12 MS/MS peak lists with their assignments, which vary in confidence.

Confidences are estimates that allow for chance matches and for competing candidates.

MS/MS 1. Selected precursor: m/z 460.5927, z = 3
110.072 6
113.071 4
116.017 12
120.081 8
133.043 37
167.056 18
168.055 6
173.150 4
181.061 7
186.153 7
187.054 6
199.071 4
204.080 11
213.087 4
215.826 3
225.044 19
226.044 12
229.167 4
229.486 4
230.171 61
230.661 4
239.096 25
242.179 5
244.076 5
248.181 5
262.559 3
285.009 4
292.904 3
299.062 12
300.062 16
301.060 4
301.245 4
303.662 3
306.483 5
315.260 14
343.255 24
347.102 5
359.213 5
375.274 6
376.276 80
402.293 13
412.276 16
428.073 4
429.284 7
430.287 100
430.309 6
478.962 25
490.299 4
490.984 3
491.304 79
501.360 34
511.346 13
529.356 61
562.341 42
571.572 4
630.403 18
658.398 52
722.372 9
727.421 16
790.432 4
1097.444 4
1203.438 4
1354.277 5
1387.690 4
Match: [TMT6plex]-LSVEC[Carbamidomethyl]AN[Deamidated]K[TMT6plex]
Est. probability: 0.99
Formula: C53[13C]8H104N12[15N]2O19S | Precursor mass error: +2.2 ppm | From protein: Synaptophysin (Syp, Q62277) | Residues: 53-60 | Order taken from the database: none
What each peak is:
110.072 6 ?
113.071 4 ?
116.017 12 ?
120.081 8 ?
133.043 37 imm(C(cam))
167.056 18 ?
168.055 6 ?
173.150 4 ?
181.061 7 ?
186.153 7 ?
187.054 6 ?
199.071 4 ?
204.080 11 ?
213.087 4 ?
215.826 3 ?
225.044 19 ?
226.044 12 ?
229.167 4 ?
229.486 4 ?
230.171 61 whole tag
230.661 4 ?
239.096 25 ?
242.179 5 ?
244.076 5 ?
248.181 5 ?
262.559 3 ?
285.009 4 ?
292.904 3 ?
299.062 12 ?
300.062 16 ?
301.060 4 ?
301.245 4 ?
303.662 3 ?
306.483 5 ?
315.260 14 a1
343.255 24 b1
347.102 5 internal-C[Carbamidomethyl]AN[Deamidated]
359.213 5 ?
375.274 6 ?
376.276 80 y1
402.293 13 a2
412.276 16 b2-H2O
428.073 4 ?
429.284 7 ?
430.287 100 b2
430.309 6 ?
478.962 25 ?
490.299 4 ?
490.984 3 ?
491.304 79 y2
501.360 34 a3
511.346 13 b3-H2O
529.356 61 b3
562.341 42 y3
571.572 4 ?
630.403 18 a4
658.398 52 b4
722.372 9 y4
727.421 16 ?
790.432 4 ?
1097.444 4 ?
1203.438 4 ?
1354.277 5 ?
1387.690 4 ?

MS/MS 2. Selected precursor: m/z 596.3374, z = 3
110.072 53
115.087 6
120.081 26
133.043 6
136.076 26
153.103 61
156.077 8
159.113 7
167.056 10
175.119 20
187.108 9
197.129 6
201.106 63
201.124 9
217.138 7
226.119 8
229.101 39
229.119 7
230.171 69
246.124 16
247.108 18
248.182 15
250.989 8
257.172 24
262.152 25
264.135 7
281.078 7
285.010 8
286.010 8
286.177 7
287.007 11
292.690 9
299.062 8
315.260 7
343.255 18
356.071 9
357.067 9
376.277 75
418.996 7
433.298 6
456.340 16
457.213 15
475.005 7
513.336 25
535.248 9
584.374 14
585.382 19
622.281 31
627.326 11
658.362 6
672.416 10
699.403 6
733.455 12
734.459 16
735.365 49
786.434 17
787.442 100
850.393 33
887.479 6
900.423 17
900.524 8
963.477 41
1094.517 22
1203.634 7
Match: [TMT6plex]-IIESDHPFQNK[TMT6plex] isolated at M+1
Est. probability: 0.90
Formula: C75[13C]8H130N18[15N]2O23 | Order taken from the database: H6-N10
What each peak is:
110.072 53 imm(H)
115.087 6 ?
120.081 26 imm(F)
133.043 6 ?
136.076 26 ?
153.103 61 ?
156.077 8 ?
159.113 7 ?
167.056 10 ?
175.119 20 ?
187.108 9 ?
197.129 6 ?
201.106 63 ?
201.124 9 ?
217.138 7 ?
226.119 8 ?
229.101 39 ?
229.119 7 ?
230.171 69 whole tag
246.124 16 ?
247.108 18 ?
248.182 15 ?
250.989 8 ?
257.172 24 ?
262.152 25 ?
264.135 7 ?
281.078 7 ?
285.010 8 ?
286.010 8 ?
286.177 7 ?
287.007 11 ?
292.690 9 ?
299.062 8 ?
315.260 7 a1
343.255 18 b1
356.071 9 ?
357.067 9 ?
376.277 75 y1
418.996 7 ?
433.298 6 ?
456.340 16 b2
457.213 15 ?
475.005 7 ?
513.336 25 ?
535.248 9 ?
584.374 14 ?
585.382 19 b3
622.281 31 ?
627.326 11 ?
658.362 6 ?
672.416 10 b4
699.403 6 ?
733.455 12 ?
734.459 16 ?
735.365 49 ?
786.434 17 ?
787.442 100 b5
850.393 33 ?
887.479 6 ?
900.423 17 ?
900.524 8 ?
963.477 41 ?
1094.517 22 ?
1203.634 7 ?

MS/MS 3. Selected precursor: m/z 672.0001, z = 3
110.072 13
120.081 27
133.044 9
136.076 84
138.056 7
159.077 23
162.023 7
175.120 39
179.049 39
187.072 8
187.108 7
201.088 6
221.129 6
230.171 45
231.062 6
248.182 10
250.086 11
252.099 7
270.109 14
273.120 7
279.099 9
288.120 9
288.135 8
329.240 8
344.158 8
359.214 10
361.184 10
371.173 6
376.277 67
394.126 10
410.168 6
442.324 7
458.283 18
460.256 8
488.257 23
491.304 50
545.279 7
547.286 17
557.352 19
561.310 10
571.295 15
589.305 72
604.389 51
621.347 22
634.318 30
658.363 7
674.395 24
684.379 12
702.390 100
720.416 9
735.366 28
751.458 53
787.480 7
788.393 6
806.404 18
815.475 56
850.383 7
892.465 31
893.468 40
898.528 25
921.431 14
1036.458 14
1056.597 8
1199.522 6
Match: [TMT6plex]-EETLLYDN[Deamidated]ATSSVADR
Est. probability: 0.99
Formula: C82[13C]4H137N20[15N]O34 | Precursor mass error: +2.2 ppm | From protein: Leucyl-cystinyl aminopeptidase (Lnpep, Q8C129) | Residues: 440-455 | Order taken from the database: A14-D15
What each peak is:
110.072 13 ?
120.081 27 ?
133.044 9 ?
136.076 84 imm(Y)
138.056 7 ?
159.077 23 internal-N[Deamidated]A-CO
162.023 7 ?
175.120 39 y1
179.049 39 ?
187.072 8 internal-N[Deamidated]A
187.108 7 internal-SV
201.088 6 ?
221.129 6 ?
230.171 45 whole tag
231.062 6 internal-DN[Deamidated]
248.182 10 ?
250.086 11 ?
252.099 7 ?
270.109 14 internal-N[Deamidated]AT-H2O
273.120 7 y2-NH3
279.099 9 internal-YD
288.120 9 internal-N[Deamidated]AT
288.135 8 ?
329.240 8 ?
344.158 8 y3-NH3
359.214 10 b1
361.184 10 y3
371.173 6 ?
376.277 67 ?
394.126 10 internal-YDN[Deamidated]
410.168 6 ?
442.324 7 ?
458.283 18 ?
460.256 8 y4
488.257 23 b2
491.304 50 ?
545.279 7 ?
547.286 17 y5
557.352 19 ?
561.310 10 a3
571.295 15 b3-H2O
589.305 72 b3
604.389 51 ?
621.347 22 ?
634.318 30 y6
658.363 7 ?
674.395 24 a4
684.379 12 b4-H2O
702.390 100 b4
720.416 9 ?
735.366 28 y7
751.458 53 ?
787.480 7 a5
788.393 6 y8-H2O
806.404 18 y8
815.475 56 b5
850.383 7 ?
892.465 31 ?
893.468 40 ?
898.528 25 ?
921.431 14 y9
1036.458 14 y10
1056.597 8 ?
1199.522 6 y11

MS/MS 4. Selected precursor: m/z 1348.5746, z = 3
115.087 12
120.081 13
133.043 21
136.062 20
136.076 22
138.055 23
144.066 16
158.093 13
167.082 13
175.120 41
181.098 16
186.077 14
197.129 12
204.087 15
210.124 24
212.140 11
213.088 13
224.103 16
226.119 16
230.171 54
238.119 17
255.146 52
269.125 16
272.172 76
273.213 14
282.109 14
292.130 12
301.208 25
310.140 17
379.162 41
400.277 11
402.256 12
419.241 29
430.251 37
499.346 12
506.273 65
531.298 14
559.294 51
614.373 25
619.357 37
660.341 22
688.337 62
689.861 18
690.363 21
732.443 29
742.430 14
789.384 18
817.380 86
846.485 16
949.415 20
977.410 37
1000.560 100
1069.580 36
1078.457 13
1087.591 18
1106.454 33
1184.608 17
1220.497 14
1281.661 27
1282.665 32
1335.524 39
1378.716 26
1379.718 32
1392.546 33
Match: unidentified

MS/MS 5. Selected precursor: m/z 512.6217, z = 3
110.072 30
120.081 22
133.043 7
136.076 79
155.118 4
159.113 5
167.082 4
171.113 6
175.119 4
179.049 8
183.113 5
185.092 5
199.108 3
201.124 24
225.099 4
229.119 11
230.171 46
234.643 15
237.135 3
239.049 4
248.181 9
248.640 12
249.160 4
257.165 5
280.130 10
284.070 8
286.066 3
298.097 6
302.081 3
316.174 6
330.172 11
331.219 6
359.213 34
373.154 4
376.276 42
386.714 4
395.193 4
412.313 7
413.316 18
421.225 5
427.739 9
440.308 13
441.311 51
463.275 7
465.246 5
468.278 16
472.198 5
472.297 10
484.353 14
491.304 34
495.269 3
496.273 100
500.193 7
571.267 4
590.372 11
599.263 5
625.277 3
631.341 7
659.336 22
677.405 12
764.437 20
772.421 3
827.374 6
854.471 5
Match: [TMT6plex]-EHYLSSVN[Deamidated]K[TMT6plex]
Est. probability: 0.99
Formula: C63[13C]8H112N14[15N]2O21 | Precursor mass error: +2.3 ppm | From protein: Plexin-A2 (Plxna2, P70207) | Residues: 156-164 | Order taken from the database: none
What each peak is:
110.072 30 imm(H)
120.081 22 ?
133.043 7 ?
136.076 79 imm(Y)
155.118 4 ?
159.113 5 ?
167.082 4 ?
171.113 6 ?
175.119 4 ?
179.049 8 ?
183.113 5 internal-LS-H2O
185.092 5 ?
199.108 3 ?
201.124 24 internal-LS
225.099 4 ?
229.119 11 ?
230.171 46 whole tag
234.643 15 ?
237.135 3 ?
239.049 4 ?
248.181 9 ?
248.640 12 b2^2
249.160 4 ?
257.165 5 ?
280.130 10 ?
284.070 8 ?
286.066 3 ?
298.097 6 ?
302.081 3 ?
316.174 6 ?
330.172 11 b3^2
331.219 6 a1
359.213 34 b1
373.154 4 ?
376.276 42 y1
386.714 4 b4^2
395.193 4 ?
412.313 7 ?
413.316 18 ?
421.225 5 b5-H2O^2
427.739 9 ?
440.308 13 ?
441.311 51 ?
463.275 7 ?
465.246 5 ?
468.278 16 a2
472.198 5 ?
472.297 10 ?
484.353 14 ?
491.304 34 y2
495.269 3 ?
496.273 100 b2
500.193 7 ?
571.267 4 ?
590.372 11 y3
599.263 5 ?
625.277 3 ?
631.341 7 a3
659.336 22 b3
677.405 12 y4
764.437 20 y5
772.421 3 b4
827.374 6 ?
854.471 5 ?

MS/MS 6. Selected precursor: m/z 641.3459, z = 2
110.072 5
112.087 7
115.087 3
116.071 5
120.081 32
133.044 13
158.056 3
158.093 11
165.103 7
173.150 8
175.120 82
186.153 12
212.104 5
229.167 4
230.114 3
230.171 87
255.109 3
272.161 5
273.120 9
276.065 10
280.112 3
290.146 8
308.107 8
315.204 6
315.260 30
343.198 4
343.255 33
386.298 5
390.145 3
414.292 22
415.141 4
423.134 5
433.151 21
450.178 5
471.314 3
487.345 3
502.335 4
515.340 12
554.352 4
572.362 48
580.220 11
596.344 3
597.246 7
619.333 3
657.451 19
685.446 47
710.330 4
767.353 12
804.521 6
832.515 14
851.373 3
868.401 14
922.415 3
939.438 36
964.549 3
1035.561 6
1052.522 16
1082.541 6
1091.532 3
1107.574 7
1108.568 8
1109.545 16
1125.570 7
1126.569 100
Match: [TMT6plex]-LATLGFC[Carbamidomethyl]N[Deamidated]R
Est. probability: 0.70
What each peak is:
110.072 5 ?
112.087 7 imm(R-NH3)
115.087 3 ?
116.071 5 ?
120.081 32 imm(F)
133.044 13 imm(C(cam))
158.056 3 ?
158.093 11 y1-NH3
165.103 7 ?
173.150 8 ?
175.120 82 y1
186.153 12 ?
212.104 5 ?
229.167 4 ?
230.114 3 ?
230.171 87 whole tag
255.109 3 ?
272.161 5 internal-TLG
273.120 9 y2-NH3
276.065 10 internal-C[Carbamidomethyl]N[Deamidated]
280.112 3 internal-FC[Carbamidomethyl]-CO
290.146 8 y2
308.107 8 internal-FC[Carbamidomethyl]
315.204 6 ?
315.260 30 a1
343.198 4 internal-ATLG
343.255 33 b1
386.298 5 a2
390.145 3 ?
414.292 22 b2
415.141 4 ?
423.134 5 internal-FC[Carbamidomethyl]N[Deamidated]
433.151 21 y3-NH3
450.178 5 y3
471.314 3 ?
487.345 3 a3
502.335 4 ?
515.340 12 b3
554.352 4 ?
572.362 48 ?
580.220 11 y4-NH3
596.344 3 ?
597.246 7 y4
619.333 3 ?
657.451 19 a5
685.446 47 b5
710.330 4 ?
767.353 12 y6
804.521 6 a6
832.515 14 b6
851.373 3 y7-NH3
868.401 14 y7
922.415 3 y8-NH3
939.438 36 y8
964.549 3 ?
1035.561 6 ?
1052.522 16 ?
1082.541 6 ?
1091.532 3 ?
1107.574 7 b8
1108.568 8 b8+i
1109.545 16 ?
1125.570 7 ?
1126.569 100 ?

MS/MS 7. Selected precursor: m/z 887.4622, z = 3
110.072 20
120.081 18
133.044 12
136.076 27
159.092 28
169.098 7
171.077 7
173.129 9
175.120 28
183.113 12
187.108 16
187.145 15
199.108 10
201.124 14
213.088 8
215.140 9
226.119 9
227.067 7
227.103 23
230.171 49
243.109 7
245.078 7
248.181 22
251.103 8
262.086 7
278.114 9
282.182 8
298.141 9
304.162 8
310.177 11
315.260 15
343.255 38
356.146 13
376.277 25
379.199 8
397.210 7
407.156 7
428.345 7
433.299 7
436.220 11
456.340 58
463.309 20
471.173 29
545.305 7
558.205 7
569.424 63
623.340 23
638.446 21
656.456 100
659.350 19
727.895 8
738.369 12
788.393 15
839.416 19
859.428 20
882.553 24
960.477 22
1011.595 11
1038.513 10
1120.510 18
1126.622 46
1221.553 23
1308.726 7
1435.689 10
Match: [TMT6plex]-IIISPEEN[Deamidated]VTLTC[Carbamidomethyl]TAENQLER
Est. probability: 0.99
Formula: C110[13C]4H191N28[15N]O41S | Precursor mass error: +2.6 ppm | From protein: CD166 antigen (Alcam, Q61490) | Residues: 473-493 | Order taken from the database: P5-E6, T10-L11, Q18-L19
What each peak is:
110.072 20 ?
120.081 18 ?
133.044 12 imm(C(cam))
136.076 27 ?
159.092 28 ?
169.098 7 ?
171.077 7 ?
173.129 9 internal-IS-CO
175.120 28 y1
183.113 12 internal-IS-H2O
187.108 16 ?
187.145 15 internal-TL-CO
199.108 10 internal-PE-CO
201.124 14 internal-IS
213.088 8 ?
215.140 9 internal-TL
226.119 9 ?
227.067 7 internal-EN[Deamidated]-H2O
227.103 23 internal-PE
230.171 49 whole tag
243.109 7 internal-NQ
245.078 7 internal-EN[Deamidated]
248.181 22 ?
251.103 8 ?
262.086 7 internal-TC[Carbamidomethyl]
278.114 9 ?
282.182 8 ?
298.141 9 ?
304.162 8 y2
310.177 11 ?
315.260 15 a1
343.255 38 b1
356.146 13 internal-PEE
376.277 25 ?
379.199 8 ?
397.210 7 ?
407.156 7 ?
428.345 7 a2
433.299 7 ?
436.220 11 ?
456.340 58 b2
463.309 20 ?
471.173 29 internal-PEEN[Deamidated]
545.305 7 y4
558.205 7 ?
569.424 63 b3
623.340 23 ?
638.446 21 b4-H2O
656.456 100 b4
659.350 19 y5
727.895 8 ?
738.369 12 ?
788.393 15 y6
839.416 19 ?
859.428 20 y7
882.553 24 b6
960.477 22 y8
1011.595 11 b7
1038.513 10 ?
1120.510 18 y9
1126.622 46 b8
1221.553 23 y10
1308.726 7 b10-H2O
1435.689 10 y12

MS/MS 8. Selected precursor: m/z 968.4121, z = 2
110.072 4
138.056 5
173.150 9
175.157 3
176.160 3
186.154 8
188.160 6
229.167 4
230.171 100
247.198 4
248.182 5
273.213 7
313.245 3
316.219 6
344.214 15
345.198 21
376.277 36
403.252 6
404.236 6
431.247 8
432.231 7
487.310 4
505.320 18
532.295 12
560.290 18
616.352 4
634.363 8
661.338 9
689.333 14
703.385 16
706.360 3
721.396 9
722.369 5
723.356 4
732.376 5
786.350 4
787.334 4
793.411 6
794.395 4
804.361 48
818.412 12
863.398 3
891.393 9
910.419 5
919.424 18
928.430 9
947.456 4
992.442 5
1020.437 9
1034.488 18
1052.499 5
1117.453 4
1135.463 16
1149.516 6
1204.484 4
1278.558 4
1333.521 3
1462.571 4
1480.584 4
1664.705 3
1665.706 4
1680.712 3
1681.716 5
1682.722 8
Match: [TMT6plex]-N[Deamidated]SQEDSEDS[Phospho]EEK[TMT6plex]
Est. probability: 0.65
Also possible: [TMT6plex]-NSQ[Deamidated]EDSEDS[Phospho]EEK[TMT6plex] (confidence 0.30)
The fragments leave the site open.
From protein: Nuclear ubiquitous casein and cyclin-dependent kinase substrate 1 (Nucks1, Q80XU3) | Residues: 53-64
What each peak is (first sequence):
110.072 4 ?
138.056 5 ?
173.150 9 ?
175.157 3 ?
176.160 3 ?
186.154 8 ?
188.160 6 ?
229.167 4 ?
230.171 100 whole tag
247.198 4 ?
248.182 5 ?
273.213 7 ?
313.245 3 ?
316.219 6 ?
344.214 15 ?
345.198 21 b1
376.277 36 y1
403.252 6 ?
404.236 6 a2
431.247 8 ?
432.231 7 b2
487.310 4 y2-H2O
505.320 18 y2
532.295 12 a3
560.290 18 b3
616.352 4 y3-H2O
634.363 8 y3
661.338 9 a4
689.333 14 b4
703.385 16 y4-H3PO4
706.360 3 ?
721.396 9 ?
722.369 5 ?
723.356 4 ?
732.376 5 ?
786.350 4 b5-H2O
787.334 4 b5-NH3
793.411 6 ?
794.395 4 ?
804.361 48 b5
818.412 12 y5-H3PO4
863.398 3 a6
891.393 9 b6
910.419 5 ?
919.424 18 prec-H3PO4^2
928.430 9 ?
947.456 4 y6-H3PO4
992.442 5 a7
1020.437 9 b7
1034.488 18 y7-H3PO4
1052.499 5 ?
1117.453 4 b8-H2O
1135.463 16 b8
1149.516 6 y8-H3PO4
1204.484 4 b9-H3PO4
1278.558 4 y9-H3PO4
1333.521 3 b10-H3PO4
1462.571 4 b11-H3PO4
1480.584 4 ?
1664.705 3 ?
1665.706 4 ?
1680.712 3 ?
1681.716 5 ?
1682.722 8 ?

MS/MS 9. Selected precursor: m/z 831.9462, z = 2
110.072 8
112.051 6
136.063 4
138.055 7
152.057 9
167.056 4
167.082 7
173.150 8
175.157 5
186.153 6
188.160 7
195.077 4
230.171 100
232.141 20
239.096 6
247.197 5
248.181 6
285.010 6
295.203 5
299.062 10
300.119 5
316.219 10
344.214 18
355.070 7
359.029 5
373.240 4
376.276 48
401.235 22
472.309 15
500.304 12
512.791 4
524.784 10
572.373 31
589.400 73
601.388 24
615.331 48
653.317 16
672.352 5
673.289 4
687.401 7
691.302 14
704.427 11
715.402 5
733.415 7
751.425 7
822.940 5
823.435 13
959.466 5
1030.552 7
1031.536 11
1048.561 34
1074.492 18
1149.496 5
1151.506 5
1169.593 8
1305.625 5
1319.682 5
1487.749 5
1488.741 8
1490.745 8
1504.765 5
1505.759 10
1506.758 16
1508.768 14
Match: [TMT6plex]-NGVN[Deamidated]GTGEN[Deamidated]GRK[TMT6plex]
Est. probability: 0.99
Formula: C62[13C]8H117N19[15N]2O25 | Precursor mass error: +2.4 ppm | From protein: Integrin beta-1 (Itgb1, P09055) | Residues: 403-414 | Order taken from the database: T6-E8, G10-R11
What each peak is:
110.072 8 ?
112.051 6 ?
136.063 4 ?
138.055 7 ?
152.057 9 ?
167.056 4 ?
167.082 7 ?
173.150 8 ?
175.157 5 ?
186.153 6 ?
188.160 7 ?
195.077 4 ?
230.171 100 whole tag
232.141 20 ?
239.096 6 ?
247.197 5 ?
248.181 6 ?
285.010 6 ?
295.203 5 ?
299.062 10 ?
300.119 5 ?
316.219 10 a1
344.214 18 b1
355.070 7 ?
359.029 5 ?
373.240 4 a2
376.276 48 y1
401.235 22 b2
472.309 15 a3
500.304 12 b3
512.791 4 ?
524.784 10 y8^2
572.373 31 y3-NH3
589.400 73 y3
601.388 24 ?
615.331 48 b4
653.317 16 ?
672.352 5 b5
673.289 4 ?
687.401 7 y4-NH3
691.302 14 ?
704.427 11 y4
715.402 5 ?
733.415 7 ?
751.425 7 ?
822.940 5 prec-H2O^2
823.435 13 prec-NH3^2
959.466 5 b8
1030.552 7 y8-H2O
1031.536 11 y8-NH3
1048.561 34 y8
1074.492 18 b9
1149.496 5 ?
1151.506 5 ?
1169.593 8 ?
1305.625 5 ?
1319.682 5 y11
1487.749 5 ?
1488.741 8 ?
1490.745 8 ?
1504.765 5 ?
1505.759 10 ?
1506.758 16 ?
1508.768 14 ?

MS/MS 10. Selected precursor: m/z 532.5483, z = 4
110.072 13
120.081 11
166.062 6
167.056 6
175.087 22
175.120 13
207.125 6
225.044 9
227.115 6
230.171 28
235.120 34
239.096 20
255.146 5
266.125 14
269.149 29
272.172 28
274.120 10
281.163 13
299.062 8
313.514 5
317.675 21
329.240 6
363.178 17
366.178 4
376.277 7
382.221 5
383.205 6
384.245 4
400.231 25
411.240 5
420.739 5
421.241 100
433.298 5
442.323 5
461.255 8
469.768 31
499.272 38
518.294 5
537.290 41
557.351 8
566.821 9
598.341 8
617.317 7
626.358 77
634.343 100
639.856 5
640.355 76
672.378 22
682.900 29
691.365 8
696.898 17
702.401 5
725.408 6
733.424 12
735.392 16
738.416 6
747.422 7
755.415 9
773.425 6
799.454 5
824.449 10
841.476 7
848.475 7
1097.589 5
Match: [TMT6plex]-PGN[Deamidated]VSRPPPFLTPHQPR
Est. probability: 0.99
Formula: C94[13C]4H152N27[15N]O25 | Precursor mass error: +2.5 ppm | From protein: Lipase maturation factor 2 (Lmf2, Q8C3X8) | Residues: 486-502 | Order taken from the database: P1-G2, S5-R6
What each peak is:
110.072 13 imm(H)
120.081 11 imm(F)
166.062 6 ?
167.056 6 ?
175.087 22 ?
175.120 13 y1
207.125 6 internal-PH-CO
225.044 9 ?
227.115 6 ?
230.171 28 whole tag
235.120 34 internal-PH
239.096 20 ?
255.146 5 y2-NH3
266.125 14 internal-HQ
269.149 29 y4^2
272.172 28 y2
274.120 10 ?
281.163 13 ?
299.062 8 ?
313.514 5 ?
317.675 21 y5^2
329.240 6 ?
363.178 17 internal-PHQ
366.178 4 ?
376.277 7 ?
382.221 5 y3-H2O
383.205 6 y3-NH3
384.245 4 b2
400.231 25 y3
411.240 5 ?
420.739 5 ?
421.241 100 b6^2
433.298 5 ?
442.323 5 ?
461.255 8 b7-NH3^2
469.768 31 b7^2
499.272 38 b3
518.294 5 b8^2
537.290 41 y4
557.351 8 ?
566.821 9 b9^2
598.341 8 b4
617.317 7 y5-NH3
626.358 77 ?
634.343 100 y5
639.856 5 ?
640.355 76 b10^2
672.378 22 ?
682.900 29 ?
691.365 8 ?
696.898 17 b11^2
702.401 5 ?
725.408 6 ?
733.424 12 ?
735.392 16 y6
738.416 6 b12-H2O^2
747.422 7 b12^2
755.415 9 ?
773.425 6 ?
799.454 5 ?
824.449 10 b6-NH3
841.476 7 b6
848.475 7 y7
1097.589 5 ?

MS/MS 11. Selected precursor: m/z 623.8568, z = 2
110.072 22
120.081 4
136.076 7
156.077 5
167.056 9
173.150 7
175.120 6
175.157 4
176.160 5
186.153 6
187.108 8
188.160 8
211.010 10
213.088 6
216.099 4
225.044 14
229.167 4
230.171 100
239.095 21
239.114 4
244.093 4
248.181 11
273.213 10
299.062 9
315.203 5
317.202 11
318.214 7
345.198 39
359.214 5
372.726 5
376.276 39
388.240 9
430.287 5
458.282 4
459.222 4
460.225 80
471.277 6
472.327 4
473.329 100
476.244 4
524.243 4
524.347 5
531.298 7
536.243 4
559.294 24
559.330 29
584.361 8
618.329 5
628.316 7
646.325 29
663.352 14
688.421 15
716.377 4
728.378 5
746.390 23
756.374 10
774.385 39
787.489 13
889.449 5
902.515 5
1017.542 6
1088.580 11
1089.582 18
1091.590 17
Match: [TMT6plex]-DN[Deamidated]VSQPK[TMT6plex]
Est. probability: 0.99
Formula: C48[13C]8H93N11[15N]2O18 | Precursor mass error: +1.6 ppm | From protein: Metal cation symporter ZIP14 (Slc39a14, Q75N73) | Residues: 74-80 | Order taken from the database: none
What each peak is:
110.072 22 ?
120.081 4 ?
136.076 7 ?
156.077 5 ?
167.056 9 ?
173.150 7 ?
175.120 6 ?
175.157 4 ?
176.160 5 ?
186.153 6 ?
187.108 8 internal-VS
188.160 8 ?
211.010 10 ?
213.088 6 ?
216.099 4 internal-SQ
225.044 14 ?
229.167 4 ?
230.171 100 whole tag
239.095 21 ?
239.114 4 ?
244.093 4 ?
248.181 11 ?
273.213 10 ?
299.062 9 ?
315.203 5 ?
317.202 11 a1
318.214 7 ?
345.198 39 b1
359.214 5 ?
372.726 5 ?
376.276 39 y1
388.240 9 ?
430.287 5 ?
458.282 4 ?
459.222 4 ?
460.225 80 b2
471.277 6 ?
472.327 4 ?
473.329 100 y2
476.244 4 ?
524.243 4 ?
524.347 5 ?
531.298 7 a3
536.243 4 ?
559.294 24 b3
559.330 29 ?
584.361 8 y3-NH3
618.329 5 a4
628.316 7 b4-H2O
646.325 29 b4
663.352 14 ?
688.421 15 y4
716.377 4 ?
728.378 5 ?
746.390 23 a5
756.374 10 b5-H2O
774.385 39 b5
787.489 13 y5
889.449 5 ?
902.515 5 y6
1017.542 6 ?
1088.580 11 ?
1089.582 18 ?
1091.590 17 ?

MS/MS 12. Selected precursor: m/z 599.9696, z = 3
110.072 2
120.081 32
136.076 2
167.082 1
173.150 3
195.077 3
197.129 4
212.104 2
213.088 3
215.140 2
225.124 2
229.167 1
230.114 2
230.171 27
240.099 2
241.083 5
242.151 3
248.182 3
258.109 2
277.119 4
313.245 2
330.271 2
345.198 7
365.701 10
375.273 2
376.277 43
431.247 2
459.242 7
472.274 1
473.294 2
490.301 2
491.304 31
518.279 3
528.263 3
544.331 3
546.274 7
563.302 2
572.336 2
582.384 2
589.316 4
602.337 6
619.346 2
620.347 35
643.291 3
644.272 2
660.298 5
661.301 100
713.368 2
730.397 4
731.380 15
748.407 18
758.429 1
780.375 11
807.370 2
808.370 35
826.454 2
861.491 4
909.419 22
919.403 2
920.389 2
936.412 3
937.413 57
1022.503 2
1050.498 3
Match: [TMT6plex]-N[Deamidated]NSDFEIQEDK[TMT6plex]
Est. probability: 0.95
Formula: C71[13C]8H122N16[15N]2O29 | Precursor mass error: +2.0 ppm | From protein: Insulin receptor-related protein (Insrr, Q9WTL4) | Residues: 756-766 | Order taken from the database: none
What each peak is:
110.072 2 ?
120.081 32 imm(F)
136.076 2 ?
167.082 1 ?
173.150 3 ?
195.077 3 ?
197.129 4 ?
212.104 2 ?
213.088 3 ?
215.140 2 ?
225.124 2 ?
229.167 1 ?
230.114 2 internal-QE-CO
230.171 27 whole tag
240.099 2 internal-QE-H2O
241.083 5 ?
242.151 3 internal-IQ
248.182 3 ?
258.109 2 internal-QE
277.119 4 internal-FE
313.245 2 ?
330.271 2 ?
345.198 7 b1
365.701 10 y4-H2O^2
375.273 2 ?
376.277 43 y1
431.247 2 y5^2
459.242 7 b2
472.274 1 ?
473.294 2 y2-H2O
490.301 2 ?
491.304 31 y2
518.279 3 a3
528.263 3 b3-H2O
544.331 3 ?
546.274 7 b3
563.302 2 ?
572.336 2 ?
582.384 2 ?
589.316 4 ?
602.337 6 y3-H2O
619.346 2 ?
620.347 35 y3
643.291 3 b4-H2O
644.272 2 b4-NH3
660.298 5 ?
661.301 100 b4
713.368 2 ?
730.397 4 y4-H2O
731.380 15 y4-NH3
748.407 18 y4
758.429 1 ?
780.375 11 a5
807.370 2 ?
808.370 35 b5
826.454 2 ?
861.491 4 y5
909.419 22 a6
919.403 2 b6-H2O
920.389 2 b6-NH3
936.412 3 ?
937.413 57 b6
1022.503 2 a7
1050.498 3 b7

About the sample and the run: Organism: Mus musculus.